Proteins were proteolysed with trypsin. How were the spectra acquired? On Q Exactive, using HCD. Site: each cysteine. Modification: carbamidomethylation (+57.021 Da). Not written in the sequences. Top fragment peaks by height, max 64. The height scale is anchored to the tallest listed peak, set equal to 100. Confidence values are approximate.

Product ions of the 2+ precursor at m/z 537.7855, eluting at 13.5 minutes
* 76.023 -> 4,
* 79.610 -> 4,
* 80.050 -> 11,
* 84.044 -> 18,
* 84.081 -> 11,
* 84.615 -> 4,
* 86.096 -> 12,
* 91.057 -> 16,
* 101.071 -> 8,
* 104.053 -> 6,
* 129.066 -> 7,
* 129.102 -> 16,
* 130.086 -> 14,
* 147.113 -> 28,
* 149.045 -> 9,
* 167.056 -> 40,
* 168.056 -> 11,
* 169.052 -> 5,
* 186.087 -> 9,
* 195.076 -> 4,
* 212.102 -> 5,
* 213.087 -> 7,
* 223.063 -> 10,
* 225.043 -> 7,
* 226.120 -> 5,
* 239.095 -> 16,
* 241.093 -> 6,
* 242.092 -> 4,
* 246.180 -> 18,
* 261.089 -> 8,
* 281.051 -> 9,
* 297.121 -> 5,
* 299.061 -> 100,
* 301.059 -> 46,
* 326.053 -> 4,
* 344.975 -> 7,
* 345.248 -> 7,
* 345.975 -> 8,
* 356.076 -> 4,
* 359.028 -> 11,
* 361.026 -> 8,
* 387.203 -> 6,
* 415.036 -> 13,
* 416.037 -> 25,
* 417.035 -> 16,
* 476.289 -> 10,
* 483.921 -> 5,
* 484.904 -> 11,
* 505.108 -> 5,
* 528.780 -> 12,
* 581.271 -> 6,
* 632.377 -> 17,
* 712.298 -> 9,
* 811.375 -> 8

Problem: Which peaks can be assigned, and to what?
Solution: 147.113 = y1 +K; 246.180 = y2 +V; 345.248 = y3 +V; 476.289 = y4 +M; 632.377 = y6 +GV; 129.102 = y1-18; 130.086 = y1-17; 297.121 = b3-18; 581.271 = b6-18; 712.298 = b7-18; 811.375 = b8-18; 101.071 = a1; 528.780 = precursor-18(2+); 387.203 = int(GVMV); 84.044 = imm(E-18); 84.081 = imm(K-17); 104.053 = imm(M)

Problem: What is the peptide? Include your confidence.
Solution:
#1 QEGQGVMVVK, probability 0.99